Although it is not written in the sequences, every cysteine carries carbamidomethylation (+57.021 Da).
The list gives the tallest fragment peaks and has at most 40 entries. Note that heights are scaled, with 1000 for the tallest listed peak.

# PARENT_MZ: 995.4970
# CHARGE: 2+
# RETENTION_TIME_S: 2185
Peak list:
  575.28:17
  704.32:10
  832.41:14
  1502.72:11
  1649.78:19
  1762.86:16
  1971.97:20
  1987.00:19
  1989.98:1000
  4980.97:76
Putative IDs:
  GAVIFGQDQEIKEGDEVR [0.90]
PTMs: none
Formula: C85H136N24O31
Calculated monoisotopic mass: 1988.9803 Da
Precursor mass error: -0.4 ppm
Share of listed intensity explained: 90%
Cleavages seen: 6 of 17
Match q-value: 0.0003
Source protein: ATP synthase subunit alpha (atpA, B8H5I2)
Residues: 73-90
Organism: Caulobacter vibrioides
Measured neutral mass: 1988.979 Da
Peak identities: 575.28 is y5 | 704.32 is y6 | 832.41 is y7 | 1502.72 is y13 | 1649.78 is y14 | 1762.86 is y15 | 1989.98 is precursor

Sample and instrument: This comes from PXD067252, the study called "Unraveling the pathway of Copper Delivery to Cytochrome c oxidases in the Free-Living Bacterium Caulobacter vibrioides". Sample species: Caulobacter vibrioides NA1000. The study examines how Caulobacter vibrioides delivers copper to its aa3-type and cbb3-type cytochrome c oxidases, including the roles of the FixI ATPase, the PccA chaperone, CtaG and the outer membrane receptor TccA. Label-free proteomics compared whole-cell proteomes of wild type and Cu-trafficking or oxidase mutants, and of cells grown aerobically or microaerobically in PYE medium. Sample conditions: strain: NA1000; material: whole cells. The protein sample was treated with trypsin for digestion. Acquisition was done on timsTOF Pro.